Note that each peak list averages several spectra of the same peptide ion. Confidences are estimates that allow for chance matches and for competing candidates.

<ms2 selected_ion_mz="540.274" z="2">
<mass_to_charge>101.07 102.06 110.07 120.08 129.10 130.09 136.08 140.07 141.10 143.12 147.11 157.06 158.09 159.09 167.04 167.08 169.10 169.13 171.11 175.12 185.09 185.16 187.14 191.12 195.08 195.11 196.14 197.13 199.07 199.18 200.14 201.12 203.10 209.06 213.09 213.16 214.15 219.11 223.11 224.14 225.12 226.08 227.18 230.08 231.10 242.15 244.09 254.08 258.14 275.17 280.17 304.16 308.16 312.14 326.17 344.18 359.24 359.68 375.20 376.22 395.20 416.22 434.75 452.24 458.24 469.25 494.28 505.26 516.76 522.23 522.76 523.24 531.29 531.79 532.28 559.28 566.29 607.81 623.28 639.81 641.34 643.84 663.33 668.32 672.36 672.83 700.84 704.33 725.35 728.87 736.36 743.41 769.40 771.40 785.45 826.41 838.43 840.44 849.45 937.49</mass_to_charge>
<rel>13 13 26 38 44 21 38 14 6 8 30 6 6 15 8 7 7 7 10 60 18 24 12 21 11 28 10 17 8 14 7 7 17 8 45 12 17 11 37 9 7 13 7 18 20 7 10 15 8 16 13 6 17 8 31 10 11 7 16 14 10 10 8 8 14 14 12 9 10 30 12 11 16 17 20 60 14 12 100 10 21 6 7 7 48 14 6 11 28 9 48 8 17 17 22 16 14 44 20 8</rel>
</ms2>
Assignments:
175.12 → y(1)+
304.16 → y(2)+
375.20 → y(3)+
522.23 → y(4)+
623.28 → y(5)+
312.14 → y(5)++
736.36 → y(6)+
849.45 → y(7)+
231.10 → b(2)+
344.18 → b(3)+
158.09 → y(1)-NH3+
458.24 → y(4)-CH4SO+
559.28 → y(5)-CH4SO+
359.68 → y(6)-H2O++
785.45 → y(7)-CH4SO+
416.22 → y(7)-H2O++
213.09 → b(2)-H2O+
326.17 → b(3)-H2O+
641.34 → b(6)-CH4SO+
102.06 → a(1)+
203.10 → a(2)+
523.24 → y(4)+ isotope
Rank 1: ETLLTM(ox)AER
Match confidence: 99%
Modifications: oxidation on M6; Theoretical neutral mass: 1078.5329 Da; Matched intensity: 33%; Cleavages seen: 7 of 8; Protein: UDP-N-acetylglucosamine--N-acetylmuramyl-(pentapeptide) pyrophosphoryl-undecaprenol N-acetylglucosamine transferase (murG, P17443); Organism: Escherichia coli

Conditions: The sample is from Escherichia coli. The fragments were produced by HCD.